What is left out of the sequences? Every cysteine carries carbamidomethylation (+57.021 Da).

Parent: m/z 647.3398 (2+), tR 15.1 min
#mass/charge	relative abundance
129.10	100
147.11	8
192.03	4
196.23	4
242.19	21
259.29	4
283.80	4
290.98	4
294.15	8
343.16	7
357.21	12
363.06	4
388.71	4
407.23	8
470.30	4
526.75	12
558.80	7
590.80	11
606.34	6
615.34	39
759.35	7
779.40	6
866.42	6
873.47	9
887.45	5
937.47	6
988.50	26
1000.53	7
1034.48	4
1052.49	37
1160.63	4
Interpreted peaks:
129.10,y1-18
615.34,precursor-64(2+)
1052.49,y9
988.50,y9-64
242.19,b2
357.21,b3
526.75,y9(2+)
590.80,y10(2+)
873.47,y8-64
407.23,y3
294.15,y2
147.11,y1
558.80,y10-64(2+)
1000.53,b9
779.40,y6
937.47,y8
866.42,y7
887.45,b8
1034.48,y9-18
Peptide call: LKDASKEDIM(+15.99)K [secure]
Mods: oxidation on M10
Formula: C54H96N14O20S
Error: +0.3 ppm
Matched intensity: 85%
Backbone bonds with an ion: 8 of 10
Protein's organism: Bacillus atrophaeus
Measured neutral mass: 1292.665 Da
Residues whose order the peaks leave open: K6-D8

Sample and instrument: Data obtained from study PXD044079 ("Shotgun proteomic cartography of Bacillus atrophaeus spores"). Origin (species): Bacillus atrophaeus ATCC 9372. Sample details: strain: ATCC 9372; material: spores; extract: SDS-PAGE single band, trypsin digest. Proteins were cut into peptides with trypsin. Source instrument: Q Exactive HF.